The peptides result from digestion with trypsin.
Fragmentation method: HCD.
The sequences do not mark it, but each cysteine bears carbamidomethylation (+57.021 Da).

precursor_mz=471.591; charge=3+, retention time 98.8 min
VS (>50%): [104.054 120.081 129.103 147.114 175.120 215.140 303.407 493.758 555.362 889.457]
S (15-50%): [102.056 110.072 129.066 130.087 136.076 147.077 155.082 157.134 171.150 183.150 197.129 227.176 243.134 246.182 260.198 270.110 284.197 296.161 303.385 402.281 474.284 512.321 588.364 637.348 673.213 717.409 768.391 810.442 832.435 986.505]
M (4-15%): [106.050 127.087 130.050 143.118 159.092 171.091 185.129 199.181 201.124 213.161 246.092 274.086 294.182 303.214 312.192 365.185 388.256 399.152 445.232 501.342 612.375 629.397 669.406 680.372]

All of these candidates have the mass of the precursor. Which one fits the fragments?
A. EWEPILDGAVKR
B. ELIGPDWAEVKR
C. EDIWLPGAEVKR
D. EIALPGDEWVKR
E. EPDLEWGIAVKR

Choice D, EIALPGDEWVKR. b and y ions matched to peaks: 4 for A, 4 for B, 3 for C, 11 for D and 3 for E.

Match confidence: confident, 99%
Marked peaks:
- y(8)++, 493.758
- a(2), 215.140
- y(7), 889.457
- y(1), 175.120
- y(5), 717.409
- int PGD, 270.110
- y(4), 588.364
- y(8), 986.505
- a(1), 102.056
- b(3)-H2O, 296.161
- y(6), 832.435
- b(2), 243.134
- y(3), 402.281
- y(2), 303.214
- W immonium, 159.092
- y(7)++, 445.232
- int PGDE, 399.152